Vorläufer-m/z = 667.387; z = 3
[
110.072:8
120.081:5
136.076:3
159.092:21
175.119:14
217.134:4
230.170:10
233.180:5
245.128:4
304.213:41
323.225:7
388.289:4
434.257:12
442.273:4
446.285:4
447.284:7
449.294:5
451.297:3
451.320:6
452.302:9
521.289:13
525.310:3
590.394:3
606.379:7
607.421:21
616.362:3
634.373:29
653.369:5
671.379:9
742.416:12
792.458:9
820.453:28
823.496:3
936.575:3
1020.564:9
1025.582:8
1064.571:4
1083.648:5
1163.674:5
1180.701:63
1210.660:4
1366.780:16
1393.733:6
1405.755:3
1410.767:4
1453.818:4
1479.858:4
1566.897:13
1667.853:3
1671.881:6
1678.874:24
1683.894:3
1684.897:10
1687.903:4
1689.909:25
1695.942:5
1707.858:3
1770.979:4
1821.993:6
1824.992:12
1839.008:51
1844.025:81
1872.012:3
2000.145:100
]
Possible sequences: {"[+304.2071]-ESLWPFLTDK[+304.2071]R": "99%"}
Modifications: a TMTpro tag on the N-terminus and a TMTpro tag on K10; Formula: C81[13C]14H148N18[15N]4O24; Theoretical neutral mass: 1999.1388 Da; Explained intensity: 53%; Backbone bonds with an ion: 9 of 10; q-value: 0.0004; Protein: Methionine adenosyltransferase 2 subunit beta (MAT2B, A0A9F2WI42); Position in protein: 317-327; Protein's organism: Python bivittatus
Ions assigned: 120.081 -> imm F, 159.092 -> imm W, 175.119 -> y1, 304.213 -> y2^2, 434.257 -> b1, 521.289 -> b2, 590.394 -> y2-NH3, 606.379 -> a3, 607.421 -> y2, 616.362 -> b3-H2O, 634.373 -> b3, 792.458 -> a4, 820.453 -> b4, 823.496 -> y4, 936.575 -> y5, 1064.571 -> b6, 1083.648 -> y6, 1163.674 -> y7-NH3, 1180.701 -> y7, 1366.780 -> y8, 1393.733 -> b9, 1479.858 -> y9, 1566.897 -> y10, 2000.145 -> precursor

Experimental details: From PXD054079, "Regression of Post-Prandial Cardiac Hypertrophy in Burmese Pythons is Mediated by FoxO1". The sample derives from Python bivittatus. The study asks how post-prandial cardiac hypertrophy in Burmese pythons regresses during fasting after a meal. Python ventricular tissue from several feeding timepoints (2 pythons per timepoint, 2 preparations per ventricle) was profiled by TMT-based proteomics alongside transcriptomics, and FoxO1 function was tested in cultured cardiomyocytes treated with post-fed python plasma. Recorded for this sample: material: heart ventricle tissue; mixed: pooled feeding timepoints (TMT multiplex). Proteolysis was carried out with trypsin. MS used: Q Exactive HF-X. Fragment peaks have been charge-reduced to 1+ wherever their charge could be determined.